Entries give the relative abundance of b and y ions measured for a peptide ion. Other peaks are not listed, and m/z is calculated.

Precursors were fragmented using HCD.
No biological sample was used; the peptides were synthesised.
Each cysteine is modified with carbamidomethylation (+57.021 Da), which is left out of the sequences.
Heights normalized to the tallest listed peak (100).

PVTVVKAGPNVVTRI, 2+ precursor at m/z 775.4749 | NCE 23
197.128/13 [b2]; 288.203/4 [y2]; 298.176/24 [b3]; 389.251/10 [y3]; 397.245/53 [b4]; 488.319/6 [y4]; 496.313/63 [b5]; 527.822/5 [y10(2+)]; 577.356/11 [y11(2+)]; 624.408/34 [b6]
626.890/8 [y12(2+)]; 677.414/71 [y13(2+)]; 695.445/74 [b7]; 709.928/24 [b14(2+)]; 726.948/10 [y14(2+)]; 752.466/26 [b8]; 798.483/35 [y7]; 855.505/100 [y8]; 926.542/91 [y9]; 1054.637/65 [y10]
1062.631/4 [b11]; 1153.705/30 [y11]; 1161.699/4 [b12]; 1252.774/5 [y12]

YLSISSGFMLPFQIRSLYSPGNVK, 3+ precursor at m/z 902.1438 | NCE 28
277.155/34 [b2]; 364.187/31 [b3]; 514.298/18 [y5]; 601.330/16 [y6]; 803.441/53 [y14(2+)]; 859.983/35 [y15(2+)]; 925.503/25 [y16(2+)]; 1027.548/46 [y18(2+)]; 1071.064/37 [y19(2+)]; 1114.580/100 [y20(2+)]
1171.122/18 [y21(2+)]; 1214.638/42 [y22(2+)]

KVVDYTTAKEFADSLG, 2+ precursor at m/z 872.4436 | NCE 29
189.123/24 [y2]; 228.171/30 [b2]; 327.239/50 [b3]; 442.266/100 [b4]; 568.303/13 [b10(2+)]; 605.329/35 [b5]; 641.838/19 [b11(2+)]; 677.356/16 [b12(2+)]; 706.377/33 [b6]; 734.870/85 [b13(2+)]
778.386/51 [b14(2+)]; 807.425/20 [b7]; 834.928/71 [b15(2+)]; 866.425/45 [y8]; 878.462/56 [b8]; 937.463/18 [y9]; 1006.557/26 [b9]; 1038.510/29 [y10]; 1135.599/28 [b10]; 1139.558/46 [y11]
1282.668/29 [b11]; 1302.621/40 [y12]; 1353.705/19 [b12]; 1417.648/32 [y13]; 1468.732/18 [b13]; 1516.717/56 [y14]

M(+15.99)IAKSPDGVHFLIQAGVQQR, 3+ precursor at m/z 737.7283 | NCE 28
175.119/42 [y1]; 261.127/100 [b2]; 332.164/18 [b3]; 526.763/83 [b10(2+)]; 587.326/50 [y5]; 600.298/50 [b11(2+)]; 648.862/21 [y11(2+)]; 656.840/56 [b12(2+)]; 658.363/48 [y6]; 713.382/41 [b13(2+)]
726.907/25 [y13(2+)]; 759.371/38 [b7]; 777.411/30 [b14(2+)]; 786.422/82 [y7]; 812.929/22 [b15(2+)]; 832.947/23 [y15(2+)]; 876.463/44 [y16(2+)]; 899.506/73 [y8]; 915.460/18 [b9]; 940.510/26 [y17(2+)]
976.029/39 [y18(2+)]; 1012.590/40 [y9]; 1159.658/30 [y10]

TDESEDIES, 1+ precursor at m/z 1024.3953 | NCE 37
106.050/1 [y1]; 217.082/100 [b2]; 235.092/1 [y2]; 346.124/31 [b3]; 348.177/1 [y3]; 433.157/11 [b4]; 562.199/3 [b5]; 677.226/6 [b6]; 790.310/1 [b7]

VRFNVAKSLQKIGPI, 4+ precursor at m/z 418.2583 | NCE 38
132.102/10 [y1]; 229.155/46 [y2]; 256.177/30 [b2]; 259.148/6 [b4(2+)]; 286.176/34 [y3]; 399.260/3 [y4]; 403.245/16 [b3]; 451.764/8 [b8(2+)]; 481.293/2 [b13(3+)]; 492.316/11 [y9(2+)]
508.306/8 [b9(2+)]; 517.288/100 [b4]; 524.319/2 [y14(3+)]; 527.355/25 [y5]; 527.835/6 [y10(2+)]; 572.335/11 [b10(2+)]; 616.357/20 [b5]; 634.390/6 [y12(2+)]; 636.383/3 [b11(2+)]; 655.414/9 [y6]
687.394/28 [b6]; 768.498/4 [y7]; 815.489/6 [b7]; 855.530/8 [y8]; 1143.663/3 [b10]

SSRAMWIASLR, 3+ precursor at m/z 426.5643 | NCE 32
175.071/1 [b2]; 175.119/19 [y1]; 188.121/1 [y3(2+)]; 223.640/1 [y4(2+)]; 280.182/1 [y5(2+)]; 288.203/6 [y2]; 331.172/5 [b3]; 360.168/5 [b6(2+)]; 375.235/26 [y3]; 402.210/6 [b4]
416.710/2 [b7(2+)]; 446.272/100 [y4]; 533.250/32 [b5]; 552.311/1 [y9(2+)]; 559.356/25 [y5]; 595.827/1 [y10(2+)]; 719.329/47 [b6]; 745.436/4 [y6]; 832.413/3 [b7]

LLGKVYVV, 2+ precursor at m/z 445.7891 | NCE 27
118.086/38 [y1]; 217.155/12 [y2]; 227.175/32 [b2]; 337.715/4 [b6(2+)]; 380.218/4 [y3]; 412.292/5 [b4]; 479.286/3 [y4]; 511.360/8 [b5]; 607.381/4 [y5]; 664.403/100 [y6]
674.424/42 [b6]; 773.492/29 [b7]; 777.487/32 [y7]

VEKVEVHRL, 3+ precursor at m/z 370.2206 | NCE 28
132.102/1 [y1]; 213.135/13 [y3(2+)]; 229.118/17 [b2]; 262.669/14 [y4(2+)]; 288.203/16 [y2]; 327.190/2 [y5(2+)]; 357.213/19 [b3]; 376.724/12 [y6(2+)]; 425.262/53 [y3]; 440.772/50 [y7(2+)]
456.282/5 [b4]; 505.293/41 [y8(2+)]; 524.330/50 [y4]; 585.324/6 [b5]; 653.373/100 [y5]; 752.441/98 [y6]; 880.536/1 [y7]

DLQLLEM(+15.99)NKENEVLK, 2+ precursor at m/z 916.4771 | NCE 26
147.113/36 [y1]; 260.197/66 [y2]; 357.177/100 [b3]; 359.265/27 [y3]; 470.261/75 [b4]; 488.308/9 [y4]; 560.787/3 [y9(2+)]; 583.345/32 [b5]; 602.351/19 [y5]; 615.805/3 [b10(2+)]
625.308/7 [y10(2+)]; 672.827/12 [b11(2+)]; 681.850/22 [y11(2+)]; 712.388/17 [b6]; 731.393/17 [y6]; 737.348/69 [b12(2+)]; 738.392/43 [y12(2+)]; 786.882/17 [b13(2+)]; 802.422/35 [y13(2+)]; 843.424/5 [b14(2+)]
858.964/34 [y14(2+)]; 973.531/22 [y8]; 1101.561/4 [b9]; 1120.567/30 [y9]; 1230.604/14 [b10]; 1249.609/61 [y10]; 1344.646/8 [b11]; 1362.693/43 [y11]; 1473.689/17 [b12]; 1475.777/17 [y12]
1572.757/20 [b13]; 1603.836/2 [y13]; 1685.841/12 [b14]

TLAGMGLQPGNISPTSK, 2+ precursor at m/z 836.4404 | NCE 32
147.113/1 [y1]; 215.139/18 [b2]; 234.145/6 [y2]; 286.176/3 [b3]; 335.193/3 [y3]; 343.198/7 [b4]; 402.217/6 [y8(2+)]; 432.245/35 [y4]; 450.743/1 [y9(2+)]; 474.238/2 [b5]
514.772/1 [y10(2+)]; 519.277/25 [y5]; 531.260/4 [b6]; 632.361/4 [y6]; 644.344/3 [b7]; 665.345/1 [y13(2+)]; 693.856/1 [y14(2+)]; 729.375/1 [y15(2+)]; 746.404/4 [y7]; 772.402/5 [b8]
803.426/6 [y8]; 900.479/100 [y9]; 1028.537/8 [y10]; 1040.519/1 [b11]; 1141.621/5 [y11]; 1153.603/1 [b12]; 1198.643/19 [y12]; 1240.635/1 [b13]; 1329.683/3 [y13]; 1386.705/5 [y14]
1457.742/4 [y15]

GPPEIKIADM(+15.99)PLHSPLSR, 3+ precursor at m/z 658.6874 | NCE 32
155.081/58 [b2]; 175.119/33 [y1]; 252.134/13 [b3]; 348.693/16 [y6(2+)]; 375.235/7 [y3]; 381.177/19 [b4]; 453.761/12 [y8(2+)]; 472.288/37 [y4]; 494.261/16 [b5]; 527.279/30 [y9(2+)]
559.320/58 [y5]; 620.311/24 [y11(2+)]; 676.853/23 [y12(2+)]; 696.379/69 [y6]; 708.371/9 [b13(2+)]; 735.440/8 [b7]; 740.901/40 [y13(2+)]; 797.443/20 [y14(2+)]; 809.463/11 [y7]; 861.964/14 [y15(2+)]
906.516/51 [y8]; 910.490/100 [y16(2+)]; 921.504/19 [b9]; 1053.551/17 [y9]; 1068.539/14 [b10]; 1239.615/14 [y11]